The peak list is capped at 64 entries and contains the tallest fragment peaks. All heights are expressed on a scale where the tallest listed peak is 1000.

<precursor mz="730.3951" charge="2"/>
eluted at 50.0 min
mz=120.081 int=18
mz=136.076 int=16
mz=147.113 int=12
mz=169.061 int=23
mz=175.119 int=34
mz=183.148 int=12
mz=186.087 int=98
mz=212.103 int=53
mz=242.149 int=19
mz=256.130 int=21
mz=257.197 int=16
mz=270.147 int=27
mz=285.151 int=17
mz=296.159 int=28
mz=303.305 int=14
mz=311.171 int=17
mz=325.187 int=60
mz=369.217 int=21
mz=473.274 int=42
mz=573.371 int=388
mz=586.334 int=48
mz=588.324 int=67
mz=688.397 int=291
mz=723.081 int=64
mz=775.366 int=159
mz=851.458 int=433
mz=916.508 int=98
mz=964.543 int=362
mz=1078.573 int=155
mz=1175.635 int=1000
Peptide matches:
  GQVPNIYN(deam)ALTIR, probability 90%
Formula: C65H106N18O20
Share of listed intensity explained: 83%
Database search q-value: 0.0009
Protein: ATP synthase subunit beta, chloroplastic (atpB, P06541)
Protein's organism: Chlamydomonas reinhardtii
Fragment annotation:
136.076  imm(Y)
169.061  b2-NH3
175.119  y1
186.087  b2
212.103  int(PN)
285.151  b3
311.171  int(VPN)
325.187  int(QVP)
573.371  y5
588.324  y10++
688.397  y6
851.458  y7
964.543  y8
1078.573  y9
1175.635  y10

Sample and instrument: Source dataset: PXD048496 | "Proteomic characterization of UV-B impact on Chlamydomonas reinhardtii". Taxon: Chlamydomonas reinhardtii. The sample: material: cells, membrane-enriched pellet; treatment: UV-B; time: 16 h; medium: High Salt Medium. The proteins were cleaved with trypsin. Instrument = Q Exactive HF.